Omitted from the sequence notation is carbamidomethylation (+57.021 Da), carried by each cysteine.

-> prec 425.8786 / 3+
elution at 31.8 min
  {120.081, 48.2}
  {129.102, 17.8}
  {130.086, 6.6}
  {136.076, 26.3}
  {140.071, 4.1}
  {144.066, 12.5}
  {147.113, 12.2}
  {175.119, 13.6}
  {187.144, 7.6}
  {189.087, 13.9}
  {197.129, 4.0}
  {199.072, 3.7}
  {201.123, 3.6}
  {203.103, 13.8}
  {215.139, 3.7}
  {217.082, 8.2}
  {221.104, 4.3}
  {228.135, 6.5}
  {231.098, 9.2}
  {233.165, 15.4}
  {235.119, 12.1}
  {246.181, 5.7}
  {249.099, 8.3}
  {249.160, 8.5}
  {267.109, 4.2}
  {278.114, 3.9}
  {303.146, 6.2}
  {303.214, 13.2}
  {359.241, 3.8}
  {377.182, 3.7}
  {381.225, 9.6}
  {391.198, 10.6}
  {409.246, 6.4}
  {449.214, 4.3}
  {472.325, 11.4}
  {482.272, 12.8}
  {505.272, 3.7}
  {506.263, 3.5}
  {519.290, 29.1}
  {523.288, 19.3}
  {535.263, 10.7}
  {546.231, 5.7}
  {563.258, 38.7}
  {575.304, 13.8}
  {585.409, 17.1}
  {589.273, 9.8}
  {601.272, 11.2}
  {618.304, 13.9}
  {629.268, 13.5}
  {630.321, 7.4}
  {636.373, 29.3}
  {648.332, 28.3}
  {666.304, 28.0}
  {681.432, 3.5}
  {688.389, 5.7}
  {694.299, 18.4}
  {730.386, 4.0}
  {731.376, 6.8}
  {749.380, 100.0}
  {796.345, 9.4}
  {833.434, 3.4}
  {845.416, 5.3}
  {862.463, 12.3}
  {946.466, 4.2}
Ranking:
#1 TEVTDFTTPHK, 0.99
Modified residues: none
Chemical formula: C56H86N14O20
Calculated mass: 1274.6143 Da
Error: -0.2 ppm
Backbone bonds with an ion: 7 of 10
Measured neutral mass: 1274.614 Da
Annotation: 120.081: immonium F, 129.102: y1-18, 130.086: y1-17, 147.113: y1, 203.103: a2, 231.098: b2, 381.225: y3, 482.272: y4, 730.386: y6, 845.416: y7, 946.466: y8
Probably mixed in: YRENMFITESEKR (4+, m/z 426.46): 175.119: y1, 303.214: y2, 449.214: b3, 519.290: y4, 563.258: b4, 648.332: y5, 694.299: b5, 749.380: y6, 862.463: y7

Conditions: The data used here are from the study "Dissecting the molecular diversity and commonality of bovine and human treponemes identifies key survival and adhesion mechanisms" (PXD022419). Sample details: organism: Treponema phagedenis; material: cell pellet. Digestion was done with trypsin. The instrument was Q Exactive.